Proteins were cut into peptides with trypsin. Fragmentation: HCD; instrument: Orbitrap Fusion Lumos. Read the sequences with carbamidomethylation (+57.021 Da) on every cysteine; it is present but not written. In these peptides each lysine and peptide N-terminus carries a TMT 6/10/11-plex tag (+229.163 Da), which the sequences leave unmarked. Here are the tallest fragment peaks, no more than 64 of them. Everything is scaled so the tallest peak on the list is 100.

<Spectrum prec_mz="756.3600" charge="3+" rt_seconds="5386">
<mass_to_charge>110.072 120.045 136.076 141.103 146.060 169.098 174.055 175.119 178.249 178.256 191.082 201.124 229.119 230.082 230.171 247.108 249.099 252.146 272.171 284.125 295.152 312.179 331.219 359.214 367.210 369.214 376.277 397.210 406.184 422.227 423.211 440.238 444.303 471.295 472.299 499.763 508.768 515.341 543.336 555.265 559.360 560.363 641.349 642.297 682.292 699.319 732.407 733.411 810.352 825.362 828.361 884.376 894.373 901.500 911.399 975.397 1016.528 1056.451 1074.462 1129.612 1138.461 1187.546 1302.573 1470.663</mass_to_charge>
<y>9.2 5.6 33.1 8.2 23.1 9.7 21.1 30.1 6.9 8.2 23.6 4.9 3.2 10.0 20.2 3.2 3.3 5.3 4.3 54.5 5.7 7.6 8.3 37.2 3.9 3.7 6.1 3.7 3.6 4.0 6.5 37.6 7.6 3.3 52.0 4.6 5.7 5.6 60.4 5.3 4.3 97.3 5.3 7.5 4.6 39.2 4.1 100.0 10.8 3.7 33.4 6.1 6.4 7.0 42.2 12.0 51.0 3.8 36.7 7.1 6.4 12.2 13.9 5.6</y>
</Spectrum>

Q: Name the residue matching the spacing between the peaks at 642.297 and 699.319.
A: The gap amounts to 57.022; the matching residue is glycine (G) at residue mass 57.021.

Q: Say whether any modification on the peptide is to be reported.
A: Yes, the peptide is modified: oxidation to kynurenine on W4 and oxidation on M10.

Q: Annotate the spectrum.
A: 175.119 -> y1+, 312.179 -> y2+, 440.238 -> y3+, 555.265 -> y4+, 642.297 -> y5+, 699.319 -> y6+, 828.361 -> y7+, 975.397 -> y8+, 1138.461 -> y9+, 359.214 -> b1+, 472.299 -> b2+, 543.336 -> b3+, 733.411 -> b4+, 901.500 -> b6+, 1016.528 -> b7+, 1129.612 -> b8+, 295.152 -> y2-NH3+, 422.227 -> y3-H2O+, 423.211 -> y3-NH3+, 682.292 -> y6-NH3+, 810.352 -> y7-H2O+, 911.399 -> y8-CH4SO+, 1074.462 -> y9-CH4SO+, 1187.546 -> y10-CH4SO+, 1302.573 -> y11-CH4SO+, 1470.663 -> y13-CH4SO+, 331.219 -> a1+, 444.303 -> a2+, 515.341 -> a3+, 141.103 -> PA-CO internal, 169.098 -> PA internal, 201.124 -> DL-CO internal, 229.119 -> DL internal, 284.125 -> PAD internal, 397.210 -> PADL internal, 110.072 -> Imm-H, 136.076 -> Imm-Y, 230.171 -> whole tag

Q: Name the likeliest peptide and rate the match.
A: ELAW[+3.9949]PADLYM[+15.9949]EGSDQHR (prob. 90%)

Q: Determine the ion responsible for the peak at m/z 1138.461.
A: The identity of the m/z 1138.461 peak is y9+: the last 9 residues (YMEGSDQHR), charge 1+.